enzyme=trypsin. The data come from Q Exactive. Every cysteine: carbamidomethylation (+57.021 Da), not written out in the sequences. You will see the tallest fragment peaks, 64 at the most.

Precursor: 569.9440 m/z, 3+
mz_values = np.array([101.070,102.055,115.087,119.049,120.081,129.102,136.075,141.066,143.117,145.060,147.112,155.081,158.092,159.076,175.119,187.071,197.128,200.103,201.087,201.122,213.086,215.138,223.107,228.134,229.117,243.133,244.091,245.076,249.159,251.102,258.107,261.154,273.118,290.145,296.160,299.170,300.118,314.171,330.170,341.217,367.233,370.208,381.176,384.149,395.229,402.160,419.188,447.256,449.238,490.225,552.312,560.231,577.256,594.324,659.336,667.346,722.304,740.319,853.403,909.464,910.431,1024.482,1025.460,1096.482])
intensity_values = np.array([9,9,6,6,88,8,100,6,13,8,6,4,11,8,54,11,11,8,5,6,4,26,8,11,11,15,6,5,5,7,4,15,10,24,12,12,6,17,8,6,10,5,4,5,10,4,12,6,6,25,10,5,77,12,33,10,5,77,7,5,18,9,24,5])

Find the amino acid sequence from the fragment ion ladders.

For the precursor at m/z 569.9440 in charge state 3+, the neutral mass is 1706.810 Da.

y series from the C-terminal end, starting value H2O + H+ (19.018):
y1 175.119: +156.101 = R
y2 290.145: +115.026 = D
y3 419.188: +129.043 = E
y4 490.225: +71.037 = A
y5 577.256: +87.031 = S
y6 740.319: +163.063 = Y
y7 853.403: +113.084 = L/I
y8 910.431: +57.028 = G
y9 1025.460: +115.029 = tentatively D
y10 1096.482: +71.022 = A
Subtracting the last y ion from MH+: 611.34 = an open gap

b ladder, starting at 1.007 for a proton, read from the N-terminus:
b2 243.133: +242.126 = tentatively E + L/I, or K + N, order unknown
b3 314.171: +71.038 = A

From b 314.171, y 1096.482 and the neutral mass: 298.17 = an open gap

From these steps alone: [242.126 Da]A[298.17 Da]A[115.029 Da]GLYSAEDR. Any L could be I.

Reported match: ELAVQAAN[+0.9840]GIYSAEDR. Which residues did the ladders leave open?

EL accounts for the 242.126 gap (calc. 242.127).
VQA accounts for the 298.17 gap (calc. 298.164).
N[+0.9840] accounts for the 115.029 gap (calc. 115.027).
Peptide mass: 1706.811 Da (calculated).

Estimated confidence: 0.99
Matched peaks: Q immonium 101.07; a1 102.06; Y immonium 136.08; int SA-H2O 141.07; y1-NH3 158.09; int SA 159.08; y1 175.12; int AN[+0.9840] 187.07; int QA 200.10; int AE 201.09; a2 215.14; int YS-CO 223.11; int VQ 228.13; b2 243.13; int AN[+0.9840]G 244.09; int ED 245.08; int YS 251.10; int AAN[+0.9840] 258.11; y2-NH3 273.12; y2 290.15; b3-H2O 296.16; int AVQ 299.17; b3 314.17; int AVQA 370.21; b4-H2O 395.23; y3-NH3 402.16; y3 419.19; y4 490.23; y5-NH3 560.23; y5 577.26; b6-H2O 594.32; y6-H2O 722.30; y6 740.32; y7 853.40; y8 910.43; y9 1025.46; y10 1096.48